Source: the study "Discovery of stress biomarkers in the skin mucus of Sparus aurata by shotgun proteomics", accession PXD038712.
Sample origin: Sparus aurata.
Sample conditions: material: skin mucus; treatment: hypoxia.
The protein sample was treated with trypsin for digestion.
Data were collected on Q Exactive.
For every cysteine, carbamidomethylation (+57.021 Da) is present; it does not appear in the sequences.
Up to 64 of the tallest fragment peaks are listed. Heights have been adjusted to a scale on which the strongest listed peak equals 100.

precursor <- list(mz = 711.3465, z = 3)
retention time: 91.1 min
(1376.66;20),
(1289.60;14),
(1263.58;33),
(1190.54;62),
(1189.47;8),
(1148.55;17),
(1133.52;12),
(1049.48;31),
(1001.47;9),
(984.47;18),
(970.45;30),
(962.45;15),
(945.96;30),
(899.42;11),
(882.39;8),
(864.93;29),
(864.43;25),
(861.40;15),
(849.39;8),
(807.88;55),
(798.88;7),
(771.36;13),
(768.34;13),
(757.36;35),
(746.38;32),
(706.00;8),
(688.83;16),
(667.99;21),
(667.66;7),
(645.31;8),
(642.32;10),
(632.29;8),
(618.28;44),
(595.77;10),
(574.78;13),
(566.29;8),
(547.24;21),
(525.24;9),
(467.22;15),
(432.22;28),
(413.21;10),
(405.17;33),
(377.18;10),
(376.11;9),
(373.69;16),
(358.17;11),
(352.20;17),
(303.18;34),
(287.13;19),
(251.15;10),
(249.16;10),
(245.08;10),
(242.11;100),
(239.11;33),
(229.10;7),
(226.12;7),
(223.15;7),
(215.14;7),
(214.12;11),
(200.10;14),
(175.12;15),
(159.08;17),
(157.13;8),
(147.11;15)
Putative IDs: {"SRNQTFDSIVFFYHNEK": "40%"}
Fragment assignments:
m/z 147.11: y1
m/z 358.17: b3
m/z 525.24: b9^2
m/z 574.78: b10^2
m/z 642.32: y10^2
m/z 849.39: b7
m/z 984.47: y7
m/z 1049.48: b9
m/z 1148.55: b10
Likely interfering peptide: SAQAIEDMVGYAQETQHEK (3+), giving b2 159.08, b3 287.13, y3 413.21, y6 771.36, y7 899.42, y8 970.45, y9 1133.52, y10 1190.54, y11 1289.60